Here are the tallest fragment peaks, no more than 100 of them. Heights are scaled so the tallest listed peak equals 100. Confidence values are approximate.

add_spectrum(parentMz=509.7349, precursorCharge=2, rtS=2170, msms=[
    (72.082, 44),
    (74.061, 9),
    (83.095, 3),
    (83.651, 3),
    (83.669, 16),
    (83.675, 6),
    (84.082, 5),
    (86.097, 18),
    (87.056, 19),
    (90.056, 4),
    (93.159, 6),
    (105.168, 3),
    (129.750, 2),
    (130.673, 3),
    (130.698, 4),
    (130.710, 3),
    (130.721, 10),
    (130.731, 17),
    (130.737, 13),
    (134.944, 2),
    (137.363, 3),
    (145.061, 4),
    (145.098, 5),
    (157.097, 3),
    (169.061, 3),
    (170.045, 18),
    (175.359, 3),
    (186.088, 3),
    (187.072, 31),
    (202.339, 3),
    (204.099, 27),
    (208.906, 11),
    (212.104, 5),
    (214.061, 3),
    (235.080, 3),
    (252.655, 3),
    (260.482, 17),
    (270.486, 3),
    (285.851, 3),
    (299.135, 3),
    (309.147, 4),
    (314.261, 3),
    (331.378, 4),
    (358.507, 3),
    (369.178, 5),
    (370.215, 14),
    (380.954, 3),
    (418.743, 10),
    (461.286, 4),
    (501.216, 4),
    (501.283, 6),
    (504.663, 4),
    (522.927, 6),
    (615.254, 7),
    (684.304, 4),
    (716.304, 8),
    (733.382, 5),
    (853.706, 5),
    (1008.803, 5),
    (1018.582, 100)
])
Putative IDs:
#1 SPNMANTVNA - 99%
Modifications: none
Monoisotopic mass: 1017.4549 Da
Error: +0.3 ppm
Matched intensity: 30%
Bonds covered: 6 of 9
Source protein: E3 ubiquitin-protein ligase HUWE1 (HUWE1, Q7Z6Z7)
Measured neutral mass: 1017.455 Da
Order not fixed by the main ion series: S1-N3, M4-A5
Peak annotations: 72.082: Imm-V, 74.061: Imm-T, 87.056: Imm-N, 90.056: y1+, 157.097: a2+, 186.088: y2-H2O+, 187.072: y2-NH3+, 204.099: y2+, 299.135: b3+, 501.216: b5+, 615.254: b6+, 716.304: b7+

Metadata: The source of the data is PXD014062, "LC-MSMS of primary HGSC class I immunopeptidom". The analysed material came from Homo sapiens. Protease treatment was omitted before the peptides were measured. Measurements were performed with Q Exactive HF as the instrument.